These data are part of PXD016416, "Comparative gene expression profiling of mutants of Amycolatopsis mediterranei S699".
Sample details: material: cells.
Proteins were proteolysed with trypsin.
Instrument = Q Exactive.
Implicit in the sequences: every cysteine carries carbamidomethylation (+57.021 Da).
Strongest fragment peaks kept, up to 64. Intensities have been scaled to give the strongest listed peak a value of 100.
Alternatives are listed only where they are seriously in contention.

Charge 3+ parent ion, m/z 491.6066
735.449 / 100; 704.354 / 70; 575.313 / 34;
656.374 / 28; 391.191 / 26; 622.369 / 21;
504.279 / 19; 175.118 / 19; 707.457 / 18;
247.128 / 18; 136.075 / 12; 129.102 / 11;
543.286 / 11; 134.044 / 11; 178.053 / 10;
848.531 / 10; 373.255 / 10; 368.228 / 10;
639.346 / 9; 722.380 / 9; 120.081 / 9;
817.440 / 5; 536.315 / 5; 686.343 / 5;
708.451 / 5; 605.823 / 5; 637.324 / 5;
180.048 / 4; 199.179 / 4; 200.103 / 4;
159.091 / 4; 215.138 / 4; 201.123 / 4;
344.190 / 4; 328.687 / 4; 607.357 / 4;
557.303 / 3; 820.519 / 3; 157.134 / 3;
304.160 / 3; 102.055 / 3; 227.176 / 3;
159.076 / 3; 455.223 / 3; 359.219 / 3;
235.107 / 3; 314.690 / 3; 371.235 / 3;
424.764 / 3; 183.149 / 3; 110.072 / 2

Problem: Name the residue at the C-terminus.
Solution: Arginine, i.e. R.

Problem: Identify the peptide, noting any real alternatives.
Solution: TNKAQLIEALSER
Conf.: 99%
Other candidates: none found

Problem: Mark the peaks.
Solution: 704.354 [y6], 575.313 [y5], 656.374 [b6], 391.191 [y3], 504.279 [y4], 175.118 [y1], 543.286 [b5], 639.346 [b6-NH3], 817.440 [y7], 686.343 [y6-H2O], 199.179 [internal LI-CO], 200.103 [internal AQ], 201.123 [internal LS], 344.190 [b3], 328.687 [b6 2+], 557.303 [y5-H2O], 304.160 [y2], 102.055 [immonium E], 227.176 [internal LI]